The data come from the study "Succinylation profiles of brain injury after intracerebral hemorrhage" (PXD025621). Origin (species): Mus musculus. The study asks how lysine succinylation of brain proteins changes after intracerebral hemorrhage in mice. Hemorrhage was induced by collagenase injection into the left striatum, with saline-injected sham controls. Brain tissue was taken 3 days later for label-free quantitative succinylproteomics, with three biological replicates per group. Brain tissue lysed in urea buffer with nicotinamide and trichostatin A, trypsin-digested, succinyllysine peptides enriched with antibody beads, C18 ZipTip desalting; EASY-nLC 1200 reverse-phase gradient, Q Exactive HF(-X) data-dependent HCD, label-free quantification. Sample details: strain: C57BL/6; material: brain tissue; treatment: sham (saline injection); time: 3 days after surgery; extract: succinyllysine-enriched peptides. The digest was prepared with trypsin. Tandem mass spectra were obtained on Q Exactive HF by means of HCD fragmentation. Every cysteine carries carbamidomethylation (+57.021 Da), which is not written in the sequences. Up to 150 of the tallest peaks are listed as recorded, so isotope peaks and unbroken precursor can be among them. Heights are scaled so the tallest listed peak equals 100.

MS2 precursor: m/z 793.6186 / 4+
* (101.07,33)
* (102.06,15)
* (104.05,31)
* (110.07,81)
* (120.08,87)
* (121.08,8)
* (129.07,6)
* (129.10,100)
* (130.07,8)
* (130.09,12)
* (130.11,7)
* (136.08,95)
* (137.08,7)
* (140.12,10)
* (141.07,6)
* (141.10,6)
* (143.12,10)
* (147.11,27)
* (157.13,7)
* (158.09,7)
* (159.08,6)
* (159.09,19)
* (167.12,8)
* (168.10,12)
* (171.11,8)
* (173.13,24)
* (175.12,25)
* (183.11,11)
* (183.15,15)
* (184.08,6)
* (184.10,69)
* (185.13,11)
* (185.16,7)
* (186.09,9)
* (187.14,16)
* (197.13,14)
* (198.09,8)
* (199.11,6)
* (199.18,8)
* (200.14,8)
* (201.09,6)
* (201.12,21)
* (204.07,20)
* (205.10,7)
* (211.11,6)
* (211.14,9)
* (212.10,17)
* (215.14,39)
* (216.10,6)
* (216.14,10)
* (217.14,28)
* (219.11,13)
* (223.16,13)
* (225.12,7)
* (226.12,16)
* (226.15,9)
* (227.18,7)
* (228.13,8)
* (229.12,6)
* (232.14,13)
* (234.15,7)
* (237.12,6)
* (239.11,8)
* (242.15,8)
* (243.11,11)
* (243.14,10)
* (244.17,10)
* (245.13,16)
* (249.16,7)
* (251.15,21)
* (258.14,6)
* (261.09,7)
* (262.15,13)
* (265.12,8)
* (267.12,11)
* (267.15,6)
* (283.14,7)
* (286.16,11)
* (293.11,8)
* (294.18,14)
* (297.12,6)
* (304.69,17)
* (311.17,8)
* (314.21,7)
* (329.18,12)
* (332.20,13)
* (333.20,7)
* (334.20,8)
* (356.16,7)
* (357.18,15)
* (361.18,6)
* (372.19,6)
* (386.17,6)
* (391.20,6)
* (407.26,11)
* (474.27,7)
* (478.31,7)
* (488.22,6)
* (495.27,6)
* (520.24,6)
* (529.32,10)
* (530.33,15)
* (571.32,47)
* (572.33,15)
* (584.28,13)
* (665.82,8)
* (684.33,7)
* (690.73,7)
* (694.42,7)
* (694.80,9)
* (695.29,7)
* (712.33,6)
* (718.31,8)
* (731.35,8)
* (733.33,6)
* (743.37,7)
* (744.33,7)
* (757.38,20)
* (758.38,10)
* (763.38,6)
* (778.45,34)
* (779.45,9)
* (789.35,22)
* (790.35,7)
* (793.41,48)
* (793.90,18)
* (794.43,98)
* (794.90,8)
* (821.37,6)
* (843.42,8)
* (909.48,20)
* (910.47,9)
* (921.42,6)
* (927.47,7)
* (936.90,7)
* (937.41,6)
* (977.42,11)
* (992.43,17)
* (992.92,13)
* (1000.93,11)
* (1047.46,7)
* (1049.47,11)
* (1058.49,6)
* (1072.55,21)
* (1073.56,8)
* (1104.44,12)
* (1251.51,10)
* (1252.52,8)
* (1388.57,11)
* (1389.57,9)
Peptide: ELMK[+100.0160]QLNTIQNAEAVHFFCNYEESR
Reliability: probable, 90%
Molecular formula: C137H207N37O46S2; Calculated mass: 3170.4437 Da; Precursor mass error: +0.5 ppm; Matched intensity: 31%; Bond coverage: 12 of 24; Protein: 4-aminobutyrate aminotransferase, mitochondrial (Abat, P61922); Protein's organism: Mus musculus
Peak assignments:
immonium Q: 101.07
a1: 102.06
immonium M: 104.05
immonium H: 110.07
immonium F: 120.08
immonium F iso1: 121.08
immonium Y: 136.08
immonium Y iso1: 137.08
y1-NH3: 158.09
y1: 175.12
a2: 215.14
b2-H2O: 225.12
b2: 243.14
y2: 262.15
LNT-H2O internal: 311.17
LNT internal: 329.18
b3-H2O: 356.16
NAEA internal: 386.17
y3: 391.20
MK[+100.0160]Q internal: 488.22
y4: 520.24
b4-H2O: 584.28
y10++: 694.80
y10++ iso1: 695.29
b5-H2O: 712.33
y11++: 744.33
p-NH3++++: 789.35
b6: 843.42
y15++: 936.90
y16-NH3++: 992.43
y16++: 1000.93
y8: 1104.44
y9: 1251.51
y9 iso1: 1252.52
y10: 1388.57
y10 iso1: 1389.57